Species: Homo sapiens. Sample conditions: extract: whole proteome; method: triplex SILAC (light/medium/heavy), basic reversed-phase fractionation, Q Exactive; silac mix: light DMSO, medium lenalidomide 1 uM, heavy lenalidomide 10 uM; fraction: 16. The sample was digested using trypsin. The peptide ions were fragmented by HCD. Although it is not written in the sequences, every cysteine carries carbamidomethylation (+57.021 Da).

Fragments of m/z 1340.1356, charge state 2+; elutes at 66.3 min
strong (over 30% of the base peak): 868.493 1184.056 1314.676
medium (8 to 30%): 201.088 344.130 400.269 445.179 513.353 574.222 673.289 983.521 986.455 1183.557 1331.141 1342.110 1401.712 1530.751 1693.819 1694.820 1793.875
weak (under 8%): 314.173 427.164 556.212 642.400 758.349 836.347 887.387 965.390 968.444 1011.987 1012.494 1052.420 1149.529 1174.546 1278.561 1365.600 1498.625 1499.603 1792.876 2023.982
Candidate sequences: {"EALPMDTEVYESPYADPEEIRPK": "99%"}
Formula: C118H179N27O42S
Precursor mass error: +5.4 ppm
Bond coverage: 14 of 22
Residues the ladder does not order: E1-A2, P4-D6, P13-A15, P17-E18, R21-K23
Annotated peaks: b(2) (201.088) | b(3) (314.173) | PMD internal (344.130) | y(3) (400.269) | PMDT internal (445.179) | y(4) (513.353) | PMDTE internal (574.222) | y(5) (642.400) | PMDTEV internal (673.289) | b(7) (758.349) | y(7) (868.493) | b(8) (887.387) | b(9)-H2O (968.444) | y(8) (983.521) | b(9) (986.455) | y(17)^2 (1011.987) | y(17)^2 M+1 (1012.494) | b(10) (1149.529) | y(20)-H2O^2 (1174.546) | y(20)^2 (1183.557) | y(20)^2 M+1 (1184.056) | b(11) (1278.561) | y(11) (1314.676) | prec-H2O^2 (1331.141) | b(12) (1365.600) | y(12) (1401.712) | y(13) (1530.751) | y(14) (1693.819) | y(14) M+1 (1694.820) | y(15) (1792.876) | y(15) M+1 (1793.875)